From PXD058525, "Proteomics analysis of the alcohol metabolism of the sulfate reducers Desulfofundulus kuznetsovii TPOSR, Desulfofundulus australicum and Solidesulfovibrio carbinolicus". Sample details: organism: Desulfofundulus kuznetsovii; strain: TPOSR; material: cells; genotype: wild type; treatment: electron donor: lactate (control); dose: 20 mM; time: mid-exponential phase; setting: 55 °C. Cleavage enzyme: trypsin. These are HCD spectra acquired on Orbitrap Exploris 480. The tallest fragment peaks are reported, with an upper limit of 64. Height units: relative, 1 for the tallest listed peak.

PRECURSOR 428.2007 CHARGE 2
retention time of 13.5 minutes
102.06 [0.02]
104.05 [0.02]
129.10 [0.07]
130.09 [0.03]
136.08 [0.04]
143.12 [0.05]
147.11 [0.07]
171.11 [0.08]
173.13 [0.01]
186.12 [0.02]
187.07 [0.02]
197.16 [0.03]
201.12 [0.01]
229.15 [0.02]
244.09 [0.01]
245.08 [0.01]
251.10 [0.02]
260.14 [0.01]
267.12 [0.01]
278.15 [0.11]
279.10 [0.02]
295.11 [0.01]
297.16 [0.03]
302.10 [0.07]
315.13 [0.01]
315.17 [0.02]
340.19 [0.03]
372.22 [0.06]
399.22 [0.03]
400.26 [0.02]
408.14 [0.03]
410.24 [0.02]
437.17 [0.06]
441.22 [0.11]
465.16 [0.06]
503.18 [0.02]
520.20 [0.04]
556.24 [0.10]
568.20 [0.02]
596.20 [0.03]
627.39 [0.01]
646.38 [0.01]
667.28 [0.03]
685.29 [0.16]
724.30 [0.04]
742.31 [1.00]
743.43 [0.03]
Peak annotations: [(102.06, "immonium E"), (104.05, "immonium M"), (129.10, "y1-H2O"), (130.09, "y1-NH3"), (136.08, "immonium Y"), (143.12, "a2"), (147.11, "y1"), (171.11, "b2"), (187.07, "int GE"), (245.08, "int ED"), (251.10, "int DY-CO"), (260.14, "y2-H2O"), (267.12, "int YM-CO"), (278.15, "y2"), (279.10, "int DY"), (295.11, "int YM"), (302.10, "int GED"), (408.14, "int EDY"), (441.22, "y3"), (465.16, "int GEDY"), (556.24, "y4"), (667.28, "y5-H2O"), (685.29, "y5"), (724.30, "y6-H2O"), (742.31, "y6")]
Candidates, best first:
- LGEDYMK: 99%
PTMs: none | Chemical formula: C37H58N8O13S | Precursor error: +2.9 ppm | Intensity explained: 80% | Bond coverage: 6 of 6 | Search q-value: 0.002 | Stretches of unproven order: none